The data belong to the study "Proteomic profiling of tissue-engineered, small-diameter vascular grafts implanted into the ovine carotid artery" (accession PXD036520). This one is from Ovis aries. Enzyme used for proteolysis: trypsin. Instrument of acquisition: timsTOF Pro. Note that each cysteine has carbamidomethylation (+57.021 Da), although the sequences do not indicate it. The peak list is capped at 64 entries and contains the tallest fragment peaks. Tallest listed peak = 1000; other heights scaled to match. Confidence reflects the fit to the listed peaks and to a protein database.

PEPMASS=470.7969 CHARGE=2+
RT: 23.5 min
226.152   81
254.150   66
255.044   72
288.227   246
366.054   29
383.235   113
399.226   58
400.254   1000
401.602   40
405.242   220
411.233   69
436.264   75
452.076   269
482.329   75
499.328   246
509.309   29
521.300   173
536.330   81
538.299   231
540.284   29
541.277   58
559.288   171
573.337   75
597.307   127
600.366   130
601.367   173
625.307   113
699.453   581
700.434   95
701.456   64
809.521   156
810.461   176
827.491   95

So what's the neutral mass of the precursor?
It is 939.579 Da, since (m/z − 1.00728) × 2 gives that value.

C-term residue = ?
K = lysine.

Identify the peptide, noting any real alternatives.
IQVTVPGVK [confident]

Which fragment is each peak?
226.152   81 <none>
254.150   66 <internal VPG>
255.044   72 <none>
288.227   246 <none>
366.054   29 <none>
383.235   113 <y4-NH3>
399.226   58 <none>
400.254   1000 <y4>
401.602   40 <none>
405.242   220 <y8-H2O++>
411.233   69 <none>
436.264   75 <none>
452.076   269 <none>
482.329   75 <none>
499.328   246 <y5>
509.309   29 <none>
521.300   173 <none>
536.330   81 <none>
538.299   231 <none>
540.284   29 <none>
541.277   58 <none>
559.288   171 <none>
573.337   75 <none>
597.307   127 <none>
600.366   130 <y6>
601.367   173 <none>
625.307   113 <none>
699.453   581 <y7>
700.434   95 <none>
701.456   64 <none>
809.521   156 <none>
810.461   176 <y8-NH3>
827.491   95 <y8>

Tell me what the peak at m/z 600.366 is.
m/z 600.366 is labelled y6, which refers to the last 6 residues (TVPGVK), charge 1+.